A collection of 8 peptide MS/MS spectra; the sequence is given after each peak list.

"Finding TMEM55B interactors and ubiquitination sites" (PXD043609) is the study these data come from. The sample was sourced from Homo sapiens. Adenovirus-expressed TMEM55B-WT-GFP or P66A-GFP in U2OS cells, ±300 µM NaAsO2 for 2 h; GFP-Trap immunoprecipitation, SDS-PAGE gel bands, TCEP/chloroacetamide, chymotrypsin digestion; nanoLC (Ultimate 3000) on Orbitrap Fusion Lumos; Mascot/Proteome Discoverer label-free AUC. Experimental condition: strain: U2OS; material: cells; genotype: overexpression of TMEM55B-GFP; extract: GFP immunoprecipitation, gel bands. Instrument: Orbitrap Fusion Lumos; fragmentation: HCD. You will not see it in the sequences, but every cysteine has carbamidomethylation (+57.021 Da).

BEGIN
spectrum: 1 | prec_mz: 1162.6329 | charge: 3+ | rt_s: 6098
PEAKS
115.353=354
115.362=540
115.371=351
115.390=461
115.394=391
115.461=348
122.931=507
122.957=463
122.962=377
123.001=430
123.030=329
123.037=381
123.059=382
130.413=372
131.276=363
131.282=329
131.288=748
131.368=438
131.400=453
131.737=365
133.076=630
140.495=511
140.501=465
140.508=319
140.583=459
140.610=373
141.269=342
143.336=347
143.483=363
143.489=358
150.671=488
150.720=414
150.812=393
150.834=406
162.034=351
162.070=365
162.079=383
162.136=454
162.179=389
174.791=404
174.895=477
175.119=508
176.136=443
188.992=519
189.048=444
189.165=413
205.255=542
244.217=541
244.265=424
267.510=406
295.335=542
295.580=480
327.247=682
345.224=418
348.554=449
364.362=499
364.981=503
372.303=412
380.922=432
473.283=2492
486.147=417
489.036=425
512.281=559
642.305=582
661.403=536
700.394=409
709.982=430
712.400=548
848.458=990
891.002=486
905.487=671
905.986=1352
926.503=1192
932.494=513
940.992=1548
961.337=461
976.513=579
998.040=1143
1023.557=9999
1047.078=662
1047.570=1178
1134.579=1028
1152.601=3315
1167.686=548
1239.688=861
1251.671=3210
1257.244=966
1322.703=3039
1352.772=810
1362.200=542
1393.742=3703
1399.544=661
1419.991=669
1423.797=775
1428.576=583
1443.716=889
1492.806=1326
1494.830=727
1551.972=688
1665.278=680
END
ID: GQPAPQPLHTLVLAAEEGALVAAVEPGPLADGAAVR
Assignment confidence: 90%
Modifications: none
Chemical formula: C155H253N43O48
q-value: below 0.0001
Species: Homo sapiens
Matched peaks:
1023.557: y11
1393.742: y15
1152.601: y12
1251.671: y13
1322.703: y14
473.283: y5
940.992: b19²⁺
905.986: b18²⁺ iso1
1492.806: y16
1134.579: y12-H2O
1239.688: b12
1352.772: b13
1423.797: b14
1494.830: b15
905.487: b18²⁺
1047.078: b21²⁺
512.281: y11²⁺
712.400: b14²⁺
661.403: internal PLHTLV
932.494: b19-NH3²⁺
175.119: y1
345.224: y3

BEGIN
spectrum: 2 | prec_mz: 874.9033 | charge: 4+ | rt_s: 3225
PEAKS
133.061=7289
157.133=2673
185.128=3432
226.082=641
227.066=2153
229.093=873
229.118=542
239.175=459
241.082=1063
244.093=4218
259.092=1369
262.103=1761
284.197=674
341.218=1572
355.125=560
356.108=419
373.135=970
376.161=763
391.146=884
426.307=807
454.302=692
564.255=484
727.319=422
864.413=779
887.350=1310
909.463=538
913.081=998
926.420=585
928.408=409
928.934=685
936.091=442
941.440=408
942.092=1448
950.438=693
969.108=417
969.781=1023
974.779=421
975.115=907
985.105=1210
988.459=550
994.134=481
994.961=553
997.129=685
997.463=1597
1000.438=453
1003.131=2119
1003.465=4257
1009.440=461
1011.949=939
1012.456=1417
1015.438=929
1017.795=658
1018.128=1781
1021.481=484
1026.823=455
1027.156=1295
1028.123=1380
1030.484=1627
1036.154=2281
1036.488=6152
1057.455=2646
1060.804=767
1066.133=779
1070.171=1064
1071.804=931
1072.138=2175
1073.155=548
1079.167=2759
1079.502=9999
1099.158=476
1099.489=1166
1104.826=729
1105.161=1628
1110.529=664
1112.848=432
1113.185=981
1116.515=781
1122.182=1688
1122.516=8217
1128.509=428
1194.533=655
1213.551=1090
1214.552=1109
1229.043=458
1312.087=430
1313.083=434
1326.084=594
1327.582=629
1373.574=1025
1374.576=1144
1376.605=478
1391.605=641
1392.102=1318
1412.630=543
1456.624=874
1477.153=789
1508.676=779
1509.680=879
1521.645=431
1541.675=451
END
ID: ALVGICTGHSNPGEDARDGDAEEVRELGTVEEN
Assignment confidence: 90%
Modifications: only the fixed ones
Chemical formula: C141H226N44O58S
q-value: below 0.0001
Species: Homo sapiens
Matched peaks:
1079.502: b31³⁺ iso1
133.061: y1
1036.488: b30³⁺ iso1
1003.465: b29³⁺ iso1
244.093: y2-H2O
185.128: b2
1079.167: b31³⁺
157.133: a2
1036.154: b30³⁺
1072.138: y30³⁺ iso1
1003.131: b29³⁺
262.103: y2
1122.182: b32³⁺
1105.161: y31³⁺ iso1
341.218: b4
1012.456: b20²⁺ iso1
1392.102: y26²⁺ iso1
373.135: y3-H2O
1011.949: b20²⁺
1071.804: y30³⁺
391.146: y3
1509.680: b15 iso1
426.307: a5
1508.676: b15
1104.826: y31³⁺
950.438: b27³⁺
454.302: b5
284.197: b3
1110.529: b11
1391.605: y26²⁺
994.961: y18²⁺
909.463: b9

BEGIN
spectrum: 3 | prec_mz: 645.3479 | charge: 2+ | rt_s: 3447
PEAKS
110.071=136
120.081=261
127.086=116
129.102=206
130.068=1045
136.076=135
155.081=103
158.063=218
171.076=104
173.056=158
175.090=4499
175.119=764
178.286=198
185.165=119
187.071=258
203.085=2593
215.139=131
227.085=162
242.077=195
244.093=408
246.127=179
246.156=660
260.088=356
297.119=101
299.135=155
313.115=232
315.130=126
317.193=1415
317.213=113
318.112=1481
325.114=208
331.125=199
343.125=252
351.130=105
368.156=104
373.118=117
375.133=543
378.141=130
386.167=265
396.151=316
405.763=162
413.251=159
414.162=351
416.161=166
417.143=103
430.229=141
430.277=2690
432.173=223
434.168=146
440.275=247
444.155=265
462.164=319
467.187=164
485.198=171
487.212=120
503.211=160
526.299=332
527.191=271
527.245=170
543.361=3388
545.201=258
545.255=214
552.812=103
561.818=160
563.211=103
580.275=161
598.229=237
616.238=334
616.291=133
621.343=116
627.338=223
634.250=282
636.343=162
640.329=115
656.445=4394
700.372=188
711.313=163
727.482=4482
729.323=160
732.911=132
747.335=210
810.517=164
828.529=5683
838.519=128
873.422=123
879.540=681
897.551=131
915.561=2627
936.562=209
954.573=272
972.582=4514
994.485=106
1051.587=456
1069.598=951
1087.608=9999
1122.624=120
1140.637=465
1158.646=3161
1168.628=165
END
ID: MADGSTALILAAR
Assignment confidence: 99%
Modifications: none
Chemical formula: C54H96N16O18S
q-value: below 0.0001
Species: Homo sapiens
Matched peaks:
1087.608: y11
828.529: y8
972.582: y10
175.090: a2
727.482: y7
656.445: y6
543.361: y5
1158.646: y12
430.277: y4
915.561: y9
203.085: b2
318.112: b3
317.193: y3
1069.598: y11-H2O
175.119: y1
246.156: y2
375.133: b4
1140.637: y12-H2O
244.093: internal ADG
260.088: internal DGS
616.238: b7-H2O
462.164: b5
634.250: b7
954.573: y10-H2O
444.155: b5-H2O
545.201: b6-H2O
187.071: internal AD
747.335: b8
331.125: internal ADGS
242.077: internal DGS-H2O
810.517: y8-H2O
636.343: prec-H2O²⁺
405.763: y8-H2O²⁺
729.323: b8-H2O
413.251: y4-NH3
173.056: internal DG
434.168: a5
897.551: y9-H2O
563.211: b6

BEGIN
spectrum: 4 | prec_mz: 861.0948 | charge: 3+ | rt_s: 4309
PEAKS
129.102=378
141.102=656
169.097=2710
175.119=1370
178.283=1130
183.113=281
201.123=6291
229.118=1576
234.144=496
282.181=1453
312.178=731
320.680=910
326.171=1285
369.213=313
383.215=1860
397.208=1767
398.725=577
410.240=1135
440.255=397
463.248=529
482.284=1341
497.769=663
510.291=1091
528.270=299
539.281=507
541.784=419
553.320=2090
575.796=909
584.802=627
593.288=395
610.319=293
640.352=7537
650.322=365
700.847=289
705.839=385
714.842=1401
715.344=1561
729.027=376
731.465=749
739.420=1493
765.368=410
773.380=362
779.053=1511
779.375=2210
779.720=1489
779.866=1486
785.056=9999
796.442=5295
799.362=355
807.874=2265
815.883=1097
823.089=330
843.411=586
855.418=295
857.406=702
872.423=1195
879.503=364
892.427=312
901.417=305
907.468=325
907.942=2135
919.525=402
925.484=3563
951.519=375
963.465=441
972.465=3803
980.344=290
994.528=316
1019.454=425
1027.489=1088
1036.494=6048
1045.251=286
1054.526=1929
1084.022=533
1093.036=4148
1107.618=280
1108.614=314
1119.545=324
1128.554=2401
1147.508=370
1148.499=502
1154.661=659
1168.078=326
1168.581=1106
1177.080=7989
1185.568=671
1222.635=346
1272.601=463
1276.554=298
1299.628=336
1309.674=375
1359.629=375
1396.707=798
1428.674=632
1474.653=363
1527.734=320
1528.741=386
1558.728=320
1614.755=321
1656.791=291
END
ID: DLPALQEALRDSSMEEGVSAVAHR
Assignment confidence: 99%
Modifications: none
Chemical formula: C107H177N33O39S
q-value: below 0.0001
Species: Homo sapiens
Matched peaks:
785.056: y22³⁺
1177.080: y22²⁺
640.352: y6
201.123: a2
1036.494: y19²⁺
796.442: y8
1093.036: y20²⁺
972.465: y18²⁺
925.484: y9
169.097: internal PA
1128.554: y21²⁺
907.942: y17²⁺
553.320: y5
1054.526: y10
383.215: y3
397.208: b4
229.118: b2
739.420: y7
282.181: internal LPA
175.119: y1
482.284: y4
326.171: b3
872.423: y16²⁺
410.240: internal PALQ
815.883: y15²⁺
510.291: b5
1027.489: y19-H2O²⁺
320.680: y6²⁺
1396.707: b13
312.178: y2
1185.568: y11
141.102: internal PA-CO
398.725: y8²⁺
1084.022: y20-H2O²⁺
463.248: y9²⁺
539.281: internal PALQE
1272.601: y12
963.465: y18-H2O²⁺
593.288: y11²⁺
1528.741: b14 iso1
1309.674: b12
951.519: b9
1359.629: y13
1474.653: y14
1222.635: b11
1168.078: y22-H2O²⁺
907.468: y9-H2O
1119.545: y21-H2O²⁺
1527.734: b14
1108.614: b10 iso1
369.213: a4
855.418: prec-NH3³⁺
610.319: internal PALQEA
1656.791: b15
1107.618: b10

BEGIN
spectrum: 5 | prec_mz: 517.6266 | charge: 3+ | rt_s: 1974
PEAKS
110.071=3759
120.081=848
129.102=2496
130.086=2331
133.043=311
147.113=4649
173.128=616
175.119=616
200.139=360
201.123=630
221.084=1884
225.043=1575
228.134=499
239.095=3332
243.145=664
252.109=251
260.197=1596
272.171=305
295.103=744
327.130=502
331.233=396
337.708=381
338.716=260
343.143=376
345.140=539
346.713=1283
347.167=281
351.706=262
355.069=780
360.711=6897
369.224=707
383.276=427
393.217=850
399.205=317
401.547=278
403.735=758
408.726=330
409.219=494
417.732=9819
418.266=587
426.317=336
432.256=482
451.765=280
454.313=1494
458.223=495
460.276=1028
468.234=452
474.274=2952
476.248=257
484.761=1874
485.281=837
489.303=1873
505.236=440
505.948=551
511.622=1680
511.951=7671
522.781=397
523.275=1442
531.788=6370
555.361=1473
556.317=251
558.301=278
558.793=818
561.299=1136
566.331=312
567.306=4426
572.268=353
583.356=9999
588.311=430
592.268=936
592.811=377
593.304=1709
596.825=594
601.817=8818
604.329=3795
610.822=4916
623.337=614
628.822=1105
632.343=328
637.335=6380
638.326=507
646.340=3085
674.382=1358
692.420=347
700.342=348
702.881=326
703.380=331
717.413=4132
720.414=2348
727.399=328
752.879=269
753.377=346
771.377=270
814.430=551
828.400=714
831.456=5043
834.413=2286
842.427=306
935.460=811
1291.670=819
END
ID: RVQHLTLENEALK
Assignment confidence: 90%
Modifications: none
Chemical formula: C67H115N21O21
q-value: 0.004
Species: Homo sapiens
Matched peaks:
601.817: b10-H2O²⁺
511.951: prec-NH3³⁺
637.335: b11-H2O²⁺
610.822: b10²⁺
147.113: y1
717.413: b6-H2O
110.071: Imm-H
646.340: b11²⁺
129.102: y1-H2O
130.086: y1-NH3
511.622: prec-H2O³⁺
260.197: y2
460.276: y4
120.081: b2-NH3²⁺
1291.670: b11
458.223: internal TLEN
331.233: y3
703.380: b12²⁺ iso1
408.726: y7²⁺
702.881: b12²⁺

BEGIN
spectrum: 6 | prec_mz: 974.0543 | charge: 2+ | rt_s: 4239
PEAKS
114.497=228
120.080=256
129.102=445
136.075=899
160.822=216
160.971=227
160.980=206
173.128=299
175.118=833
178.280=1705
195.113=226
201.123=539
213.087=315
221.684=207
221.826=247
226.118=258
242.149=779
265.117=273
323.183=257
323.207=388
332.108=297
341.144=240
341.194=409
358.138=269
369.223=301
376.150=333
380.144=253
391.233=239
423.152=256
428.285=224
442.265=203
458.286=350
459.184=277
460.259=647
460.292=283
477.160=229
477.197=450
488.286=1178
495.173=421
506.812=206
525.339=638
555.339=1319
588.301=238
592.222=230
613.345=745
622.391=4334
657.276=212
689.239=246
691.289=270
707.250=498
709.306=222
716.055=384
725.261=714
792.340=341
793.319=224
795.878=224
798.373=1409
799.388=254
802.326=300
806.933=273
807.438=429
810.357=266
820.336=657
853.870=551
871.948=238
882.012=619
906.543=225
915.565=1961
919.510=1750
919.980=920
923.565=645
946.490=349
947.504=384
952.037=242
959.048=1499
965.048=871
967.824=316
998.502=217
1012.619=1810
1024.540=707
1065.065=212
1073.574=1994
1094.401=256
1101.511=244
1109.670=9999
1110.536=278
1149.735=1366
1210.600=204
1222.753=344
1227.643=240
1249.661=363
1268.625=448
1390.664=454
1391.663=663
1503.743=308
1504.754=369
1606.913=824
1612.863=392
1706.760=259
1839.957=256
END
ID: SPRPTGSDLLPGAPILSLR
Assignment confidence: 90%
Modifications: none
Chemical formula: C86H147N25O26
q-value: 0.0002
Species: Homo sapiens
Matched peaks:
798.373: b8
1149.735: y11
965.048: prec-H2O²⁺
175.118: y1
1606.913: y16
1024.540: b10
923.565: y9
882.012: y17²⁺
341.194: b3
1249.661: b13
323.183: b3-H2O
906.543: y9-NH3

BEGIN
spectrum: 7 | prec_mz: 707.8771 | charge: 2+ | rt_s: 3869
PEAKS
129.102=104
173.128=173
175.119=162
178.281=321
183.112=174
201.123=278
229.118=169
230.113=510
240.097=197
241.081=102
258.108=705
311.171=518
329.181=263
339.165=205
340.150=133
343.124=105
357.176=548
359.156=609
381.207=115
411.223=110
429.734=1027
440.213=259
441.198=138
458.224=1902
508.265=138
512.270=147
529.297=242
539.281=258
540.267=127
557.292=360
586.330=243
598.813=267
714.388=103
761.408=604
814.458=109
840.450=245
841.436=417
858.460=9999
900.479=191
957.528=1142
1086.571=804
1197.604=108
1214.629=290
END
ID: VTQEVPPGVFWR
Assignment confidence: 99%
Modifications: none
Chemical formula: C67H99N17O17
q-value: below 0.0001
Species: Homo sapiens
Matched peaks:
858.460: y7
458.224: b4
957.528: y8
429.734: y7²⁺
1086.571: y9
258.108: internal QE
359.156: internal TQE
761.408: y6
357.176: internal QEV
311.171: b3-H2O
230.113: internal TQ
841.436: y7-NH3
557.292: b5
1214.629: y10
201.123: b2
598.813: y10-H2O²⁺
329.181: b3
440.213: b4-H2O
539.281: b5-H2O
529.297: a5
339.165: internal QEV-H2O
240.097: internal QE-H2O
183.112: b2-H2O
173.128: a2
229.118: internal EV
175.119: y1
508.265: y3
441.198: b4-NH3
540.267: b5-NH3
381.207: y6²⁺
1197.604: y10-NH3

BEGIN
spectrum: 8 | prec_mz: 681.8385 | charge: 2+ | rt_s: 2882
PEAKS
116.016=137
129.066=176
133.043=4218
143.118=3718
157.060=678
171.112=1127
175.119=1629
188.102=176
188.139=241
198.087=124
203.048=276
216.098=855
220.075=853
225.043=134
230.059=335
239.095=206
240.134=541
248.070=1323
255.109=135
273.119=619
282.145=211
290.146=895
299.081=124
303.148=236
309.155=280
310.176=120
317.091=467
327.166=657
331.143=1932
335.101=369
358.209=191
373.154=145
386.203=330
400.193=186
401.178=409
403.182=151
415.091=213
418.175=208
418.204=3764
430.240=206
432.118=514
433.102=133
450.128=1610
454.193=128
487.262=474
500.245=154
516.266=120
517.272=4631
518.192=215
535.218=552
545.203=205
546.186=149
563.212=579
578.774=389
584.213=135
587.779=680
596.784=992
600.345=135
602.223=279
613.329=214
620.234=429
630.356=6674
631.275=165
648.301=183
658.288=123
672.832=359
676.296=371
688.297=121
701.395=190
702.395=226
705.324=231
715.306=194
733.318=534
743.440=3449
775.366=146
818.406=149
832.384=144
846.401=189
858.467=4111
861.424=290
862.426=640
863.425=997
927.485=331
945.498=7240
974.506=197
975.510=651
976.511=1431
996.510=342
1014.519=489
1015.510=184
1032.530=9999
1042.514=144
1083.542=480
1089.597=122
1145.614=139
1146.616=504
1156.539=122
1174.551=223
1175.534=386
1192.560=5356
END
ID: GICSSDILVQDR
Assignment confidence: 99%
Modifications: only the fixed ones
Chemical formula: C55H95N17O21S
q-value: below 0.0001
Species: Homo sapiens
Matched peaks:
1032.530: y9
945.498: y8
630.356: y5
1192.560: y10
517.272: y4
133.043: Imm-C(cam)
858.467: y7
418.204: y3
143.118: a2
743.440: y6
331.143: b3
175.119: y1
450.128: internal CSSD
248.070: internal CS
171.112: b2
596.784: y10²⁺
290.146: y2
220.075: internal CS-CO
587.779: y10-H2O²⁺
273.119: y2-NH3
733.318: b7
1014.519: y9-H2O
317.091: internal CSS-H2O
620.234: b6
401.178: y3-NH3
1175.534: y10-NH3
335.101: internal CSS
672.832: prec-H2O²⁺
230.059: internal CS-H2O
927.485: y8-H2O
602.223: b6-H2O
303.148: a3
705.324: a7
1174.551: y10-H2O
613.329: y5-NH3
418.175: b4
715.306: b7-H2O
846.401: b8
400.193: y3-H2O
1015.510: y9-NH3
500.245: y4-NH3
403.182: internal SSDI
818.406: a8